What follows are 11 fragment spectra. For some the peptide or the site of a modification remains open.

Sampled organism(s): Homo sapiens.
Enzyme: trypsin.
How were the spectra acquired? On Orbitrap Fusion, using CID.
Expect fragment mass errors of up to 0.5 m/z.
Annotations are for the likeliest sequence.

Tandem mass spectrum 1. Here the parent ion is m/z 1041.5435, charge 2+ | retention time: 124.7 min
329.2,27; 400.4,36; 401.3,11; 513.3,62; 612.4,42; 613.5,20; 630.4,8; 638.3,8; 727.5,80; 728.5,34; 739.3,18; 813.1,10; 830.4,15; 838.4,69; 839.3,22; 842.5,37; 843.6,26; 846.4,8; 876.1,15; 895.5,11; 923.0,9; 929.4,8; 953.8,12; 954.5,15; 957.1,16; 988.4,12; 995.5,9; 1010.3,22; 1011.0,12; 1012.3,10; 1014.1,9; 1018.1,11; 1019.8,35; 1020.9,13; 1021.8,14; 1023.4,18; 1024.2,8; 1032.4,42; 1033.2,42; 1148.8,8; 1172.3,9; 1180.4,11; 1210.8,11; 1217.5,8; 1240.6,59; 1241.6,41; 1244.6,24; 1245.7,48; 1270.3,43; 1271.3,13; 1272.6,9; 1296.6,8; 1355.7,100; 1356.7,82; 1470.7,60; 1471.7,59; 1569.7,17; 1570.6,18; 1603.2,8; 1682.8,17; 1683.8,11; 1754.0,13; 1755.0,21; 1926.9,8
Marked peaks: 638.3 is y6+; 739.3 is y7+; 838.4 is y8+; 1240.6 is y12+; 1355.7 is y13+; 1470.7 is y14+; 1569.7 is y15+; 1682.8 is y16+; 1754.0 is y17+; 329.2 is b1+; 400.4 is b2+; 513.3 is b3+; 612.4 is b4+; 727.5 is b5+; 842.5 is b6+; 929.4 is b7+; 1244.6 is b10+; 1023.4 is y10-NH3+; 1032.4 is p-H2O++; 401.3 is b2+ isotope; 613.5 is b4+ isotope; 728.5 is b5+ isotope; 839.3 is y8+ isotope; 843.6 is b6+ isotope; 1241.6 is y12+ isotope; 1356.7 is y13+ isotope; 1471.7 is y14+ isotope; 1570.6 is y15+ isotope; 1683.8 is y16+ isotope
Top candidate: [TMT6plex]-VALVN[Deamidated]DSLSDVTSTTSSR
ID confidence: 99%
Also possible: none in contention
Molecular formula: C83[13C]4H149N22[15N]O35; Backbone bonds with an ion: 10 of 17; Protein's organism: Homo sapiens; Stretches of unproven order: L8-D10, S13-R18

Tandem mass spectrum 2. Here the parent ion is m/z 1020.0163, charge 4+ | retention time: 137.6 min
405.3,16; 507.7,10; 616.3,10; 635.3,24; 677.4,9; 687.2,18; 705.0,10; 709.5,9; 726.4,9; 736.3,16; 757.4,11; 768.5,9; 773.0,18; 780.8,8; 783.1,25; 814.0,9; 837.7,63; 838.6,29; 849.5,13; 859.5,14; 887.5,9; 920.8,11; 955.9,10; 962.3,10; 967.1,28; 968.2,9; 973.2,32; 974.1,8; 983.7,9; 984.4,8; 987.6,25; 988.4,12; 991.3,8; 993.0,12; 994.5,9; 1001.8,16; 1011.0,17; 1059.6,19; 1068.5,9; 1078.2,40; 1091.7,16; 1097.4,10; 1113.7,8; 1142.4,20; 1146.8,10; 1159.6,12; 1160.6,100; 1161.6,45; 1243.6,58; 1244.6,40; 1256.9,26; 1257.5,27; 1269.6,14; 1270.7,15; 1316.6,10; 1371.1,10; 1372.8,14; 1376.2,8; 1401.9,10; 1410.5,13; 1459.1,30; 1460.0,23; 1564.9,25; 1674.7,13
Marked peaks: 405.3 is y3+; 736.3 is y6+; 849.5 is y7+; 962.3 is y8+; 1059.6 is y9+; 1146.8 is y10+; 1243.6 is y11+; 1372.8 is y12+; 1159.6 is y21++; 1256.9 is y23++; 1410.5 is y26++; 1459.1 is y27++; 757.4 is b5+; 1160.6 is b9+; 1257.5 is b10+; 1564.9 is b13+; 1161.6 is b9+ isotope; 1244.6 is y11+ isotope
Top candidate: [TMT6plex]-ALDEVTSSQPPPLPPPPPPAQETQEPSPILDSEETR at M+1
ID confidence: 40%
Also possible: [TMT6plex]-ALDEVTSSQPPPLPPPPPPAQETQ[Deamidated]EPSPILDSEETR, probability 20%; [TMT6plex]-ALDEVTSSQPPPLPPPPPPAQ[Deamidated]ETQEPSPILDSEETR, probability 20%; other, probability 20%

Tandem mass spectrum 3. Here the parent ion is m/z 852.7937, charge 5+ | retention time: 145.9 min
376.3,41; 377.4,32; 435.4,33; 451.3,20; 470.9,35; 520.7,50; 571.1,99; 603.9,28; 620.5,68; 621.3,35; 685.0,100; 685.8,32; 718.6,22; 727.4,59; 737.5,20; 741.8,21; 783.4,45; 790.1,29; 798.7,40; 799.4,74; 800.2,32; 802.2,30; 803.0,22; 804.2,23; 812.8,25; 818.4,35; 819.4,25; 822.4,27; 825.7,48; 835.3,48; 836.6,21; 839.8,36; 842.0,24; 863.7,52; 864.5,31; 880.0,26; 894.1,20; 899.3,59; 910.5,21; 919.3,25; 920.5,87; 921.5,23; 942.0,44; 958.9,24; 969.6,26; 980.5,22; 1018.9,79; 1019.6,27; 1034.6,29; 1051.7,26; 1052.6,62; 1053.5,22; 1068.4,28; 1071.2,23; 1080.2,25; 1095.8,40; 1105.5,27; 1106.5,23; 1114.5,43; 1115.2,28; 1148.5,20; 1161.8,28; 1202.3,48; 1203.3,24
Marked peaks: 376.3 is y1+; 470.9 is y6++; 571.1 is y8++; 863.7 is y13++; 969.6 is y15++; 825.7 is y19+++; 880.0 is y20+++; 942.0 is y22+++; 980.5 is y23+++; 1018.9 is y24+++; 1114.5 is y27+++; 818.4 is b5+; 919.3 is b6+; 1105.5 is b8+; 1080.2 is b17++; 1161.8 is b18++; 737.5 is y4-NH3+; 1071.2 is b17-H2O++; 620.5 is b3+ or y9++; 1106.5 is b8+ isotope
Top candidate: [TMT6plex]-DC[Carbamidomethyl]DPTTGETDDEGYEDEYVLEDLEVTVADHIQK[TMT6plex] at M+1
ID confidence: 98%
Also possible: none in contention
Molecular formula: C175[13C]8H278N40[15N]2O72S; Backbone bonds with an ion: 14 of 32; Protein's organism: Homo sapiens; Stretches of unproven order: D1-T5, G7-E8, E12-G13, E15-E17, V19-L20, E21-V25, T26-V27, A28-Q32

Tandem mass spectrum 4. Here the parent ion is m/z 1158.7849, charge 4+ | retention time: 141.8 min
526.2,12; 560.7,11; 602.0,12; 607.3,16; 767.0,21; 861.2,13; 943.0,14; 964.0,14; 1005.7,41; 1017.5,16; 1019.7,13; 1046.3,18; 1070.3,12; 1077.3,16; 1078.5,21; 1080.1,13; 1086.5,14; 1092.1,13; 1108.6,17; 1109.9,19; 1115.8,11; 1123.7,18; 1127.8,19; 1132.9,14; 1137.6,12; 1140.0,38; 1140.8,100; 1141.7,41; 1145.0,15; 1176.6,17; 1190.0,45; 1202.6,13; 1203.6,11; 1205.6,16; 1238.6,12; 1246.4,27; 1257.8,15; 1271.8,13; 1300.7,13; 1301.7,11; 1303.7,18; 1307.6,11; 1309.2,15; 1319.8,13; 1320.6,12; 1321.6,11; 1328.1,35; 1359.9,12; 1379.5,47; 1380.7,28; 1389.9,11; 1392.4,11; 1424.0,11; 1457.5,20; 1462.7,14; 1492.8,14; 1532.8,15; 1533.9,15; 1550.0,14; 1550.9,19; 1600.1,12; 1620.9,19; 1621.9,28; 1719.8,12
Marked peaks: 1202.6 is y12+; 602.0 is y12++; 1140.0 is y21++; 1190.0 is y22++; 1246.4 is y23++; 1328.1 is y24++; 1392.4 is y25++; 1550.0 is y28++; 1017.5 is b7+; 1205.6 is b9+; 1532.8 is b12+; 1203.6 is y12+ isotope; 1533.9 is b12+ isotope
Top candidate: [TMT6plex]-SLLEDDDMGDLVDAEEYLVPQQGFFC[Carbamidomethyl]PDPAPGAGGM[Oxidation]VHHR at M+2
ID confidence: 55%
Also possible: [TMT6plex]-SLLEDDDMGDLVDAEEYLVPQ[Deamidated]QGFFC[Carbamidomethyl]PDPAPGAGGM[Oxidation]VHHR at M+1, probability 10%; [TMT6plex]-SLLEDDDMGDLVDAEEYLVPQQGFFC[Carbamidomethyl]PDPAP[Oxidation]GAGGMVHHR at M+2, probability 10%; [TMT6plex]-SLLEDDDMGDLVDAEEYLVPQQ[Deamidated]GFFC[Carbamidomethyl]PDPAPGAGGM[Oxidation]VHHR at M+1, probability 10%
Protein's organism: Homo sapiens

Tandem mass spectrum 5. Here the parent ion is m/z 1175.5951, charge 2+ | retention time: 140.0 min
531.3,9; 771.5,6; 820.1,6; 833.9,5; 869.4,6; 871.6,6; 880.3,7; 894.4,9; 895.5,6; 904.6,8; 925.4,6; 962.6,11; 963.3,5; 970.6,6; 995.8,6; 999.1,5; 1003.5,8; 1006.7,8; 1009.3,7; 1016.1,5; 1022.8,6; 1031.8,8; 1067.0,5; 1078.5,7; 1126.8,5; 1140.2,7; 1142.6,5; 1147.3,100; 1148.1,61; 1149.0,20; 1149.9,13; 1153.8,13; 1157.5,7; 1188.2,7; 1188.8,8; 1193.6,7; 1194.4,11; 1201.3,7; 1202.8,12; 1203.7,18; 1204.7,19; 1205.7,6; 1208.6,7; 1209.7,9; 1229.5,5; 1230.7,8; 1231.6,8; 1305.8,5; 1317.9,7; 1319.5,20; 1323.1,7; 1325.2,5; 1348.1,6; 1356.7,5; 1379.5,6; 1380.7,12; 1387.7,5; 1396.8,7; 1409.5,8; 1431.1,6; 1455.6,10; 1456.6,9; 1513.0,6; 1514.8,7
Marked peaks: 894.4 is y7+; 1379.5 is y12+; 531.3 is b3+; 871.6 is b6+; 970.6 is b7+; 1455.6 is b12+; 895.5 is y7+ isotope; 1456.6 is b12+ isotope
Top candidate: [TMT6plex]-EGDQLVVGPTDDGC[Carbamidomethyl]FLELR at M+1
ID confidence: 40%
Also possible: other, probability 60%

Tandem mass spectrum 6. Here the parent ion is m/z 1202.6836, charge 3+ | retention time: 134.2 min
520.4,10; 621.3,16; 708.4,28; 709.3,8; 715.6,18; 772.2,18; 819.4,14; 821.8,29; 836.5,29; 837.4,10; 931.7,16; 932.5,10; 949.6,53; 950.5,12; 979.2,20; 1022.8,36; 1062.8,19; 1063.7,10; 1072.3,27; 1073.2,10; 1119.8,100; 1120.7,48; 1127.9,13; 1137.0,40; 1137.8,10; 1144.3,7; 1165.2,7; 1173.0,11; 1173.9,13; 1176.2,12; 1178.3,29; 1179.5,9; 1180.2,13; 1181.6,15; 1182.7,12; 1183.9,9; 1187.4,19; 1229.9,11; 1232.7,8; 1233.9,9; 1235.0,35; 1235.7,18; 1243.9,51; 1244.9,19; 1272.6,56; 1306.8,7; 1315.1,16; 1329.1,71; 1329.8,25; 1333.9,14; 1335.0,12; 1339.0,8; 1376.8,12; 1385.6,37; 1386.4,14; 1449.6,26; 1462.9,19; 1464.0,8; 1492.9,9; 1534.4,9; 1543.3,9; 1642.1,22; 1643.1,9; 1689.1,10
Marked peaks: 520.4 is y3+; 621.3 is y4+; 708.4 is y5+; 836.5 is y6+; 949.6 is y7+; 1119.8 is y9+; 1232.7 is y10+; 1333.9 is y11+; 1462.9 is y12+; 1173.9 is y21++; 931.7 is b5+; 715.6 is b11++; 772.2 is b12++; 1642.1 is b13+; 821.8 is b13++; 979.2 is b16++; 1022.8 is b17++; 1072.3 is b18++; 1137.0 is b19++; 1187.4 is b20++; 1243.9 is b21++; 1272.6 is b22++; 1329.1 is b23++; 1385.6 is b24++; 1449.6 is b25++; 1492.9 is b26++; 1543.3 is b27++; 1178.3 is b20-H2O++; 1534.4 is b27-H2O++; 709.3 is y5+ isotope; 837.4 is y6+ isotope; 932.5 is b5+ isotope; 950.5 is y7+ isotope; 1120.7 is y9+ isotope; 1335.0 is y11+ isotope; 1464.0 is y12+ isotope; 1643.1 is b13+ isotope
Top candidate: [TMT6plex]-SLSGK[TMT6plex]PSGSLGIVSNNSVETIGLLQSTSGK[TMT6plex] at M+1
ID confidence: 95%
Also possible: none in contention
Molecular formula: C147[13C]12H273N38[15N]3O52; Backbone bonds with an ion: 17 of 29; Protein's organism: Homo sapiens; Stretches of unproven order: S1-K5, P6-S9, L10-G11, S14-N16, S28-K30

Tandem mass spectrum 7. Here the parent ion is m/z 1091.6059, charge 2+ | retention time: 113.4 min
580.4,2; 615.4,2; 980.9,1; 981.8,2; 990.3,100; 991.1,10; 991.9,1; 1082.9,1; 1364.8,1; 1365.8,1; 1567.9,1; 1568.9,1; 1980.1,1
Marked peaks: 580.4 is y3+; 1567.9 is y11+; 615.4 is b3+; 981.8 is b7-H2O+; 1568.9 is y11+ isotope
Top candidate: [TMT6plex]-QQEPVTSTS[HexNAc]LVFGK[TMT6plex]
ID confidence: 25%
Also possible: [TMT6plex]-QQEPVTS[HexNAc]TSLVFGK[TMT6plex], probability 10%; other, probability 65%

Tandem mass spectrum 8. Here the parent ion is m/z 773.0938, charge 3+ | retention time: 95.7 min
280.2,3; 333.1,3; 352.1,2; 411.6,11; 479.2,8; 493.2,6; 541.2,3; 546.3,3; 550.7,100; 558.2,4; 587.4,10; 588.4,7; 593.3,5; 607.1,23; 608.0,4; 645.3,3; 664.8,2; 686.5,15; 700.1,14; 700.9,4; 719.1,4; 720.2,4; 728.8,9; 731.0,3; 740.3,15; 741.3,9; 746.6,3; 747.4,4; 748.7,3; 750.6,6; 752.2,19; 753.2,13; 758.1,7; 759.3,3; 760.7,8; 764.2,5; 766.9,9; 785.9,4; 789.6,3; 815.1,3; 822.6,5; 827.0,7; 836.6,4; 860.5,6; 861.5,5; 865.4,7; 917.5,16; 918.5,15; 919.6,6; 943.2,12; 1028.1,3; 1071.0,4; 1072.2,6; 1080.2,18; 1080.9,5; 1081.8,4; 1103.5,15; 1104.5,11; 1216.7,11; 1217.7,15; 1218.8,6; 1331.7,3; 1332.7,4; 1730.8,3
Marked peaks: 333.1 is y3+; 546.3 is y5+; 645.3 is y6+; 746.6 is y7+; 1217.7 is y11+; 1332.7 is y12+; 748.7 is y13++; 865.4 is y15++; 587.4 is b1+; 411.6 is b3++; 550.7 is b5++; 607.1 is b6++; 700.1 is b7++; 728.8 is b8++; 785.9 is b9++; 836.6 is b10++; 943.2 is b12++; 1028.1 is b14++; 766.9 is p-H2O+++; 1218.8 is y11+ isotope
Top candidate: [TMT6plex]-K[TMT6plex]PHYDIWGN[Deamidated]TVNVASR at M+1
ID confidence: 60%
Also possible: [TMT6plex]-K[TMT6plex]PHYDIWGNTVNVASR at M+2, probability 30%
Protein's organism: Homo sapiens

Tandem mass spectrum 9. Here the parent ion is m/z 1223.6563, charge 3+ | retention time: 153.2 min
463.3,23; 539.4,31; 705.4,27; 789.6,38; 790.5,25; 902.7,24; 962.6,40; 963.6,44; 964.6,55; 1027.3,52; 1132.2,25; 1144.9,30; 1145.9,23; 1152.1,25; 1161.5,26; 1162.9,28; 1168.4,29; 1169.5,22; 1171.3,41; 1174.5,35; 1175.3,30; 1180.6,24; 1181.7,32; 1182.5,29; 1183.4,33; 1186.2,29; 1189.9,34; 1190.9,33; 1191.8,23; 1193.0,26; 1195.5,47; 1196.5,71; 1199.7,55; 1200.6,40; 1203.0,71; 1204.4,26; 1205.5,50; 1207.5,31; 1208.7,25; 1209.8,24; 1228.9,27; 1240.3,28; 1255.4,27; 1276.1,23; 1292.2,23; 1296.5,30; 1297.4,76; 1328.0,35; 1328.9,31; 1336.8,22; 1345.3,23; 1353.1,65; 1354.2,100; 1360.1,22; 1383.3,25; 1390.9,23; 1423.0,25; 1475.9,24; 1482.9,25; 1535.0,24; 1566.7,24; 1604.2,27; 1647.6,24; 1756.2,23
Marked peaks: 539.4 is y2+; 789.6 is y4+; 902.7 is y5+; 1390.9 is y9+; 1171.3 is y17++; 705.4 is b4+; 1328.0 is y20++ or b10+
Top candidate: [TMT6plex]-TFNLPVLEALFSDVNMQEYPDLIHIYK[TMT6plex] at M+1
ID confidence: 80%
Also possible: other, probability 20%

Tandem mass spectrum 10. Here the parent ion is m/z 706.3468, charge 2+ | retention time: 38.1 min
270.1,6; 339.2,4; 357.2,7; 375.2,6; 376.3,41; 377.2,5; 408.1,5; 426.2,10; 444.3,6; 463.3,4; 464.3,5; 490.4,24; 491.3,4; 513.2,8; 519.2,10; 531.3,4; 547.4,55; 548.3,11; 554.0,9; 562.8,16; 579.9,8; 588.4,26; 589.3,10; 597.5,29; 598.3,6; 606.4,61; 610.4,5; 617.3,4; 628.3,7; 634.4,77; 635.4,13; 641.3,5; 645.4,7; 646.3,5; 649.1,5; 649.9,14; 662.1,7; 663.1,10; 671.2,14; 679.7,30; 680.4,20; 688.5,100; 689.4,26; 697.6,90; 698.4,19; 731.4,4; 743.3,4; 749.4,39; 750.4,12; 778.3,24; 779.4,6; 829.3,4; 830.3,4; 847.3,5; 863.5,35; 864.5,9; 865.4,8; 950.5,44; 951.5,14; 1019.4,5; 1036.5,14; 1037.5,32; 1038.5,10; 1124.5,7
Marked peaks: 376.3 is y1+; 490.4 is y2+; 547.4 is y3+; 634.4 is y4+; 749.4 is y5+; 863.5 is y6+; 950.5 is y7+; 1037.5 is y8+; 519.2 is y8++; 1124.5 is y9+; 562.8 is y9++; 606.4 is y10++; 649.9 is y11++; 375.2 is b4+; 778.3 is b8+; 865.4 is b9+; 1036.5 is b11+; 617.3 is y4-NH3+; 731.4 is y5-H2O+; 554.0 is y9-H2O++; 597.5 is y10-H2O++; 270.1 is b3-H2O+; 357.2 is b4-H2O+; 444.3 is b5-H2O+; 531.3 is b6-H2O+; 645.4 is b7-H2O+; 847.3 is b9-H2O+; 697.6 is p-H2O++; 377.2 is y1+ isotope; 491.3 is y2+ isotope; 548.3 is y3+ isotope; 635.4 is y4+ isotope; 750.4 is y5+ isotope; 779.4 is b8+ isotope; 864.5 is y6+ isotope; 951.5 is y7+ isotope; 1038.5 is y8+ isotope
Top candidate: LSSSSSNDSGNK[TMT6plex]
ID confidence: 99%
Also possible: none in contention
Molecular formula: C52[13C]4H95N16[15N]O25; Backbone bonds with an ion: 11 of 11; Protein's organism: Homo sapiens; Stretches of unproven order: none

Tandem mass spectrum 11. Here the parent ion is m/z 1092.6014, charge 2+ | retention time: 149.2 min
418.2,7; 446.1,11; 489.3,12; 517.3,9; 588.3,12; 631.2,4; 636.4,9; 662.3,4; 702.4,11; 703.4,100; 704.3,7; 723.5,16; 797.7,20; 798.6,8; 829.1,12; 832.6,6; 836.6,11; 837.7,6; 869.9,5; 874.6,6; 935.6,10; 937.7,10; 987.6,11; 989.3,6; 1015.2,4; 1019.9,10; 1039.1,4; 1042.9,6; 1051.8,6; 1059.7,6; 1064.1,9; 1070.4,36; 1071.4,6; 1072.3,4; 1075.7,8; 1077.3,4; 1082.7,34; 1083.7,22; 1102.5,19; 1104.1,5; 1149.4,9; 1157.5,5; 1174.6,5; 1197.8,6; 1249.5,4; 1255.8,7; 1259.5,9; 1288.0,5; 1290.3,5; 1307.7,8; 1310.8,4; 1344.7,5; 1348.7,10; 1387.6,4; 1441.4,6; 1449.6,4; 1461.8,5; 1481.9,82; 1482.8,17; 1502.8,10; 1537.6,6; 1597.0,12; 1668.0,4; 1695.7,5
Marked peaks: 636.4 is y3+; 723.5 is y4+; 836.6 is y5+; 935.6 is y6+; 1082.7 is y7+; 1197.8 is y8+; 1310.8 is y9+; 1481.9 is y11+; 1597.0 is y12+; 1668.0 is y13+; 446.1 is b2+; 517.3 is b3+; 588.3 is b4+; 703.4 is b5+; 874.6 is b7+; 987.6 is b8+; 1102.5 is b9+; 1249.5 is b10+; 1348.7 is b11+; 1461.8 is b12+; 418.2 is a2+; 489.3 is y2+ or a3+; 704.3 is b5+ isotope; 837.7 is y5+ isotope; 1482.8 is y11+ isotope
Top candidate: [TMT6plex]-SEAAN[Deamidated]GNLDFVLSFLK[TMT6plex]
ID confidence: 80%
Also possible: [TMT6plex]-SEAANGN[Deamidated]LDFVLSFLK[TMT6plex], probability 15%
Protein's organism: Homo sapiens